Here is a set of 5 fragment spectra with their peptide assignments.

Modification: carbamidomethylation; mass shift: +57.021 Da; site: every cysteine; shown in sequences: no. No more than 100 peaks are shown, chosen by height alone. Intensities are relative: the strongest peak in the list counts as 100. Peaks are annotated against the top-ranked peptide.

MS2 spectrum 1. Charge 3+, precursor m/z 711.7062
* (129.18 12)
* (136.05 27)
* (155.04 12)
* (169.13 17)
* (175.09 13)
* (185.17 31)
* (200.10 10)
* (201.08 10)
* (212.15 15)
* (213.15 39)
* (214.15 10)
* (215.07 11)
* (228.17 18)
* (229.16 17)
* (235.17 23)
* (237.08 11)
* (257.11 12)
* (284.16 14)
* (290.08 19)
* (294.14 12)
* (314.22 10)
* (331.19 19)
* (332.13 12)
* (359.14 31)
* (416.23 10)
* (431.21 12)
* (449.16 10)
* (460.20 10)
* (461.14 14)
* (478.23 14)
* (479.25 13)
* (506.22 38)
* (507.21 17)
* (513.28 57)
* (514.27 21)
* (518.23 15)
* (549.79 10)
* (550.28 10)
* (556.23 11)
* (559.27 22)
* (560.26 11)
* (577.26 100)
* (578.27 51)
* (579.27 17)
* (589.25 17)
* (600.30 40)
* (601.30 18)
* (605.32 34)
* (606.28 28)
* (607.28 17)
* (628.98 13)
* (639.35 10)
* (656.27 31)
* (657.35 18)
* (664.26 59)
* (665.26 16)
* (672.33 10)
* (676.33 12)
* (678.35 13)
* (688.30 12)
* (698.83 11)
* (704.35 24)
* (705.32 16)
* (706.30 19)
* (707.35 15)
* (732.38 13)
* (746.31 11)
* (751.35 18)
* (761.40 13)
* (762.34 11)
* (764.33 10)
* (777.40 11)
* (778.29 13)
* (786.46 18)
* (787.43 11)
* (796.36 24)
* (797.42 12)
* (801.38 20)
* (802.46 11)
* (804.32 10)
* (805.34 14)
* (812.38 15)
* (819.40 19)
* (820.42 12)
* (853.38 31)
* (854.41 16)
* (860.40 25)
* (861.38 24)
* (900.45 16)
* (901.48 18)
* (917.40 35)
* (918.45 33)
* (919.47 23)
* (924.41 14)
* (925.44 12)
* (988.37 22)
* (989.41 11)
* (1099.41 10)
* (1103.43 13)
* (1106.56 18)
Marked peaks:
* 294.14 = y2
* 577.26 = y5
* 664.26 = y6
* 860.40 = y8
* 917.40 = y9
* 988.37 = y10
* 213.15 = b2
* 314.22 = b3
* 672.33 = b7
* 819.40 = b8
* 746.31 = y7-NH3
* 801.38 = b8-H2O
* 185.17 = a2
* 559.27 = y5-H2O or y11++
* 900.45 = b9-H2O or y9-NH3
* 578.27 = y5 iso1
* 665.26 = y6 iso1
* 802.46 = b8-H2O iso1
* 820.42 = b8 iso1
* 989.41 = y10 iso1
Leading candidate: VLTPGGFFVVQAGPVSPGEM[Oxidation]K (very strong)

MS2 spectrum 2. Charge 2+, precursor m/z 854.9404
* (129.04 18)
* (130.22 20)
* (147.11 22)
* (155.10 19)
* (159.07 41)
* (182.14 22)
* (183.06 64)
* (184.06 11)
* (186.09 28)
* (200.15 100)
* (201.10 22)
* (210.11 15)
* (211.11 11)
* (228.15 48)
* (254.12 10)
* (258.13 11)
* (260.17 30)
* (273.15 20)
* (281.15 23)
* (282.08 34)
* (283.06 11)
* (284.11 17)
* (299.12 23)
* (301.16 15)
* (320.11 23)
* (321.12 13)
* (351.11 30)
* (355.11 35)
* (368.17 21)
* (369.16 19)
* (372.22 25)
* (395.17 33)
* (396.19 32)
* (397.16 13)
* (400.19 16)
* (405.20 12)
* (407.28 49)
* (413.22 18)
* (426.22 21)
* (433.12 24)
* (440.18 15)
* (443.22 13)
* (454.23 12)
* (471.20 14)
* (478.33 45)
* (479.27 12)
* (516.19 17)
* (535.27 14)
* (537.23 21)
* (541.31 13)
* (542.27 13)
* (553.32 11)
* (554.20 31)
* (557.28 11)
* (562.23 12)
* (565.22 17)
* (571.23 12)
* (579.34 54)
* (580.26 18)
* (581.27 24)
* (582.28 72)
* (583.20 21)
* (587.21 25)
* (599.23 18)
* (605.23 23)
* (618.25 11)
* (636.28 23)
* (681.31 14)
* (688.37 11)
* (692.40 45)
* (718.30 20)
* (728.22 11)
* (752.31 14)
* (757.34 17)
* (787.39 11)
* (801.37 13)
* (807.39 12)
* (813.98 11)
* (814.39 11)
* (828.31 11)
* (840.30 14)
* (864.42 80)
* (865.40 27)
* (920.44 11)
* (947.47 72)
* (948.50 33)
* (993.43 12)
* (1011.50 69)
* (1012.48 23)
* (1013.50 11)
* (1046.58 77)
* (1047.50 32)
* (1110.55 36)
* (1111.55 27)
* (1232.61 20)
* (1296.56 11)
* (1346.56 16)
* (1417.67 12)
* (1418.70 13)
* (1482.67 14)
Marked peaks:
* 147.11 = y1
* 260.17 = y2
* 407.28 = y3
* 478.33 = y4
* 579.34 = y5
* 692.40 = y6
* 807.39 = y7
* 864.42 = y8
* 1011.50 = y9
* 1110.55 = y10
* 1296.56 = y11
* 228.15 = b2
* 299.12 = b3
* 413.22 = b4
* 599.23 = b5
* 129.04 = y1-H2O
* 210.11 = b2-H2O
* 281.15 = b3-H2O
* 282.08 = b3-NH3
* 395.17 = b4-H2O
* 581.27 = b5-H2O
* 582.28 = b5-NH3
* 681.31 = b6-NH3
* 828.31 = b7-NH3
* 200.15 = a2
* 571.23 = a5
* 159.07 = immonium W
* 479.27 = y4 iso1
* 580.26 = y5 iso1
* 583.20 = b5-NH3 iso1
* 865.40 = y8 iso1
* 1012.48 = y9 iso1
* 1111.55 = y10 iso1
Leading candidate: QVANWVM[Oxidation]GDITAFLK (very strong)

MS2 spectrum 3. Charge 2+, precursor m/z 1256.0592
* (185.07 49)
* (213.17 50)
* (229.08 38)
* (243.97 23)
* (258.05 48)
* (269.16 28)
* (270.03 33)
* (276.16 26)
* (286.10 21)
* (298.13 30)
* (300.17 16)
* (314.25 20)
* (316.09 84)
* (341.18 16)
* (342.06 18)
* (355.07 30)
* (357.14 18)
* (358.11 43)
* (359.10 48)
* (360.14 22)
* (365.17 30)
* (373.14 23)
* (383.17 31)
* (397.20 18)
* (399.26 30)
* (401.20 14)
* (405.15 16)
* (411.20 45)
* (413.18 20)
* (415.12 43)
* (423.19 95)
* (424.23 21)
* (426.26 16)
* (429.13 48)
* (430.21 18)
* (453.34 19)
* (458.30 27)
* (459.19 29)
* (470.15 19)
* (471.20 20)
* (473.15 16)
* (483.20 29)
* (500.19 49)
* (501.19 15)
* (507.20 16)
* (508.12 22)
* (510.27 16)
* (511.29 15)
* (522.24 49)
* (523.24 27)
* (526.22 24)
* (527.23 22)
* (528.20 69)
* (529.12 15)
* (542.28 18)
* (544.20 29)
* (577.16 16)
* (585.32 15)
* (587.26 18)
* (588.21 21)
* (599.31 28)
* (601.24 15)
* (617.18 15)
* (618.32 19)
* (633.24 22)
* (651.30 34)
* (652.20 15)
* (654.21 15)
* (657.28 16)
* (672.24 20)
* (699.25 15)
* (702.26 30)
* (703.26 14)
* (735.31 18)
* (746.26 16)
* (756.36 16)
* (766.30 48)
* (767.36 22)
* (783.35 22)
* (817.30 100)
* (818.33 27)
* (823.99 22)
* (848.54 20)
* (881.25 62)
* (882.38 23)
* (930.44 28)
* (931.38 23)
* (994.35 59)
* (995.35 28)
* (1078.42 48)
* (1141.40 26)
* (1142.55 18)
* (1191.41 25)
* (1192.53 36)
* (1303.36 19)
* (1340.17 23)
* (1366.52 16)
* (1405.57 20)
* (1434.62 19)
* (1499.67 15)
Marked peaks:
* 276.16 = y2
* 423.19 = y3
* 522.24 = y4
* 651.30 = y5
* 766.30 = y6
* 881.25 = y7
* 994.35 = y8
* 1141.40 = y9
* 213.17 = b2
* 342.06 = b3
* 399.26 = b4
* 528.20 = b5
* 756.36 = b7
* 405.15 = y3-H2O
* 633.24 = y5-H2O
* 1366.52 = y11-NH3
* 510.27 = b5-H2O
* 1499.67 = b13-H2O
* 185.07 = a2
* 314.25 = a3
* 424.23 = y3 iso1
* 529.12 = b5 iso1
* 652.20 = y5 iso1
* 767.36 = y6 iso1
* 882.38 = y7 iso1
* 1142.55 = y9 iso1
Leading candidate: LVEGEIDQEDQNFLDDEVM[Oxidation]EK (very strong)

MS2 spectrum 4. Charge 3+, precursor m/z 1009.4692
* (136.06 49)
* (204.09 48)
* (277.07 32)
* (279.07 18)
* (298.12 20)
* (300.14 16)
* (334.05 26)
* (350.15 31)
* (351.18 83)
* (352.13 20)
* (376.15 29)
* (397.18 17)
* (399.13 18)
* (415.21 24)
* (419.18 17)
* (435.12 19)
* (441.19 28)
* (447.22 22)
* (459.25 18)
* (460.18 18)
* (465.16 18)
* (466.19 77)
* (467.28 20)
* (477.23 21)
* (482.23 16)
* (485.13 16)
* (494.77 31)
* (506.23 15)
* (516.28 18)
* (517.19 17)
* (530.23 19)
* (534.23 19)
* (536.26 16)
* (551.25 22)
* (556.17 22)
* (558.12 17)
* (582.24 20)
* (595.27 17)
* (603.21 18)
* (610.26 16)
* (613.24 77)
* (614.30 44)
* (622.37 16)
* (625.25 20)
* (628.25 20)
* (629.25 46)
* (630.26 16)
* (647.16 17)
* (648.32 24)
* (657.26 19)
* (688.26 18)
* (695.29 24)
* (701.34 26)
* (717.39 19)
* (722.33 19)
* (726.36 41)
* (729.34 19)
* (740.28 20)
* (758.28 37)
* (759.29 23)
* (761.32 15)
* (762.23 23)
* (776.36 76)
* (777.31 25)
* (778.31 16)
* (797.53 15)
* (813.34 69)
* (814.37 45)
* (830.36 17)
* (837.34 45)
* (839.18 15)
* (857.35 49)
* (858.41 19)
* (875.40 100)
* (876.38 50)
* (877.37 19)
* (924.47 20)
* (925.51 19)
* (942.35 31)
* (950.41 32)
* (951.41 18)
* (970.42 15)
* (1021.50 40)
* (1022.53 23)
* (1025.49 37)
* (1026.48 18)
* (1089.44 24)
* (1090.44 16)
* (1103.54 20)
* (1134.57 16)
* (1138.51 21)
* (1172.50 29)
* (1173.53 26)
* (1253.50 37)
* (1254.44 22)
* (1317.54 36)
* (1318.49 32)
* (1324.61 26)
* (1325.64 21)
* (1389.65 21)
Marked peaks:
* 204.09 = y2
* 351.18 = y3
* 466.19 = y4
* 613.24 = y5
* 726.36 = y6
* 813.34 = y7
* 942.35 = y8
* 1089.44 = y9
* 1317.54 = y11
* 300.14 = b3
* 447.22 = b4
* 875.40 = b8
* 1103.54 = b10
* 595.27 = y5-H2O
* 530.23 = b5-H2O
* 629.25 = b6-H2O
* 758.28 = b7-H2O
* 857.35 = b8-H2O
* 970.42 = b9-H2O
* 1172.50 = b11-H2O
* 729.34 = b14-H2O++
* 419.18 = a4
* 776.36 = b7 or y13++
* 136.06 = immonium Y
* 352.13 = y3 iso1
* 467.28 = y4 iso1
* 630.26 = b6-H2O iso1
* 759.29 = b7-H2O iso1
* 814.37 = y7 iso1
* 858.41 = b8-H2O iso1
* 876.38 = b8 iso1
* 1090.44 = y9 iso1
* 1173.53 = b11-H2O iso1
* 1318.49 = y11 iso1
Leading candidate: LGEM[Oxidation]TVEVIDSVADYADLM[Oxidation]ESLFDFGK (very strong)

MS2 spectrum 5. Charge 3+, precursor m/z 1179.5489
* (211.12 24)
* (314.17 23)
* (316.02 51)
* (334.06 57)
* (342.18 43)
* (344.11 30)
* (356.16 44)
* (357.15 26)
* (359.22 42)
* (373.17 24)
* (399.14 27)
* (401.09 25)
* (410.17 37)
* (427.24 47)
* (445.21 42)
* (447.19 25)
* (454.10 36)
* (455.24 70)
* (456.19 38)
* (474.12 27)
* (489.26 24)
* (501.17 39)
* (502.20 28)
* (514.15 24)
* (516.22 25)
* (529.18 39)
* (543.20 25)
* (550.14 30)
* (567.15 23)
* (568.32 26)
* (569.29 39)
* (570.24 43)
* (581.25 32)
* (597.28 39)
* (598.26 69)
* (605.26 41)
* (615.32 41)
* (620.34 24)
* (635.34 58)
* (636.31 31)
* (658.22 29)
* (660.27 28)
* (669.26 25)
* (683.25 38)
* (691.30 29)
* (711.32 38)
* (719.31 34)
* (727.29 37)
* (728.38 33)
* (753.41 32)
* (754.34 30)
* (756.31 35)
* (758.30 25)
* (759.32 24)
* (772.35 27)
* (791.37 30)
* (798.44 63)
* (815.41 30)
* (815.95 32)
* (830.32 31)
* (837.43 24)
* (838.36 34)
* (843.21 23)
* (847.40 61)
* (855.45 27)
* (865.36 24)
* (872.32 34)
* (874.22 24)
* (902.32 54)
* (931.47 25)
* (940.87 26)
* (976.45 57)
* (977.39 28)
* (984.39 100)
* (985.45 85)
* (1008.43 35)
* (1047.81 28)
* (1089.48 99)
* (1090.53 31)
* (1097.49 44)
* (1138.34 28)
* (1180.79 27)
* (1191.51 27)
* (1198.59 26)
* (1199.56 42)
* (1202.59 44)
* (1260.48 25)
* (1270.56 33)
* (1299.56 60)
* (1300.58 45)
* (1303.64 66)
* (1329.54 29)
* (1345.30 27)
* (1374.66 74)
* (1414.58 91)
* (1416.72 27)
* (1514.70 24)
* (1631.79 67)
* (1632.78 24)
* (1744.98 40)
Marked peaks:
* 359.22 = y3
* 635.34 = y5
* 798.44 = y6
* 984.39 = y7
* 1097.49 = y8
* 1198.59 = y9
* 1299.56 = y10
* 1414.58 = y11
* 865.36 = y14++
* 334.06 = b3
* 447.19 = b4
* 658.22 = b6
* 772.35 = b7
* 316.02 = b3-H2O
* 902.32 = b8-NH3
* 1329.54 = b13-NH3
* 636.31 = y5 iso1
* 1300.58 = y10 iso1
Leading candidate: EGM[Oxidation]LPNNFPESGGTPTYNTVDTTLWYFEAIR (strong)

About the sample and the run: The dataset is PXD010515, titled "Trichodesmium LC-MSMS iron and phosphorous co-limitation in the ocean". Organism of origin: Trichodesmium erythraeum IMS101. Sample conditions: strain: IMS101. The proteins underwent trypsin digestion. Recorded on Orbitrap Fusion. Fragment tolerance: 0.5 m/z.